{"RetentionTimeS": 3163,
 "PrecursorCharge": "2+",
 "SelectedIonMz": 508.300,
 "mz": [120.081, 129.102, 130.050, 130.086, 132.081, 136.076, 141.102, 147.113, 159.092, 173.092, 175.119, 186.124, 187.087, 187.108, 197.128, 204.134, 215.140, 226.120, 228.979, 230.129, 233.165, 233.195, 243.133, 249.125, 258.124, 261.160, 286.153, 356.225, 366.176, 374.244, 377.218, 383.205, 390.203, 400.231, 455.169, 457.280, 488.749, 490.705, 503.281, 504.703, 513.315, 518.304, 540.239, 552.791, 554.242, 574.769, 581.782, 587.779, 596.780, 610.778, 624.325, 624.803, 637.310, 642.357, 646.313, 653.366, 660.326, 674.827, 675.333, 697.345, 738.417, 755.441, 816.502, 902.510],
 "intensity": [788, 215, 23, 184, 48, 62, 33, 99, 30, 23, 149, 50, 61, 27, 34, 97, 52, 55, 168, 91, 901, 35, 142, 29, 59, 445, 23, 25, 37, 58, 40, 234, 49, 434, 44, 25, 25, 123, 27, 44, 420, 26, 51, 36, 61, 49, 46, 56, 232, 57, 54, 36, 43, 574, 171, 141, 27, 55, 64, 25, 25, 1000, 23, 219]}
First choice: IFLEIPQR 0.99
Modified residues: none; Molecular formula: C48H78N12O12; Theoretical neutral mass: 1014.5862 Da; Explained intensity: 65%; Cleavages seen: 6 of 7; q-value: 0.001; Measured neutral mass: 1014.585 Da
Peak annotations: 755.441 y(6)+, 233.165 a(2)+, 120.081 immonium F, 642.357 y(5)+, 261.160 b(2)+, 400.231 y(3)+, 513.315 y(4)+, 383.205 y(3)-NH3+, 902.510 y(7)+, 175.119 y(1)+, 243.133 int LE, 374.244 b(3)+, 226.120 int PQ, 215.140 int LE-CO, 390.203 int FLE, 738.417 y(6)-NH3+, 286.153 y(2)-NH3+

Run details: Recorded for this sample: organism: Metallosphaera javensis; material: whole cells; treatment: none (host monoculture). Enzyme used for proteolysis: trypsin. For these measurements the instrument was Orbitrap Exploris 480 and fragmentation was done by HCD.